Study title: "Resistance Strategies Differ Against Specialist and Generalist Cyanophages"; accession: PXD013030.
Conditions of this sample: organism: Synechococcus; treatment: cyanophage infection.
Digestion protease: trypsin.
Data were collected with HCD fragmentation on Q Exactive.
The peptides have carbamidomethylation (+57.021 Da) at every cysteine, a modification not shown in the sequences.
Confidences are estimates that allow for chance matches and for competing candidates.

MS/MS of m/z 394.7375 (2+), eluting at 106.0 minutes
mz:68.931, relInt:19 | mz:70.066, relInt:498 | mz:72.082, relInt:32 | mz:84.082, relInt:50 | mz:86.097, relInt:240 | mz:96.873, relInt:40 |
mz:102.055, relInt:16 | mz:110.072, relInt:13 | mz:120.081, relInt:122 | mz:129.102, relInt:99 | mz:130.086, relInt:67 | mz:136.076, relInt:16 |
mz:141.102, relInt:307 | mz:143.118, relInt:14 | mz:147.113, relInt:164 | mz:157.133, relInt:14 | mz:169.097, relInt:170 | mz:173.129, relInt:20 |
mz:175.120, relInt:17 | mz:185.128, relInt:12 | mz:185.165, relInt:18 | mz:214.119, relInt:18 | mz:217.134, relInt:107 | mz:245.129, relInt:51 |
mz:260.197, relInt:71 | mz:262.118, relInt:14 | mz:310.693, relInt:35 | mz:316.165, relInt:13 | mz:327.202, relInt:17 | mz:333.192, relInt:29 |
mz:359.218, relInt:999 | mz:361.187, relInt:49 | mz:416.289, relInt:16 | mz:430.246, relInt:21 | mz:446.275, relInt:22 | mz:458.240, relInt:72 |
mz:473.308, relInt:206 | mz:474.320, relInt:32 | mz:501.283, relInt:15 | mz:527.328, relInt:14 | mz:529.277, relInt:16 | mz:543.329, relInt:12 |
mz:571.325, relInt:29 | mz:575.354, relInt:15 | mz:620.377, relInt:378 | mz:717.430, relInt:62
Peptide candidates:
#1 APFGGVIK [almost certain, 99%]
Modifications: none
Calculated monoisotopic mass: 787.4592 Da
Share of listed intensity explained: 92%
Cleavages seen: 6 of 7
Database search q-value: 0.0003
Measured neutral mass: 787.460 Da
Order not shown by the fragments: G5-V6
Fragment ions: {"70.066": "imm(P)", "72.082": "imm(V)", "84.082": "imm(K-NH3)", "86.097": "imm(L/I)", "120.081": "imm(F)", "129.102": "y(1)-H2O", "130.086": "y(1)-NH3", "141.102": "a(2)", "147.113": "y(1)", "169.097": "b(2)", "214.119": "GGV internal", "217.134": "PF-CO internal", "245.129": "PF internal", "260.197": "y(2)", "262.118": "FGG internal", "310.693": "y(6)²⁺", "316.165": "b(3)", "327.202": "GGVI internal", "359.218": "y(7)²⁺", "361.187": "FGGV internal", "416.289": "y(4)", "458.240": "PFGGV internal", "473.308": "y(5)", "501.283": "a(6)", "529.277": "b(6)", "571.325": "PFGGVI internal", "620.377": "y(6)", "717.430": "y(7)"}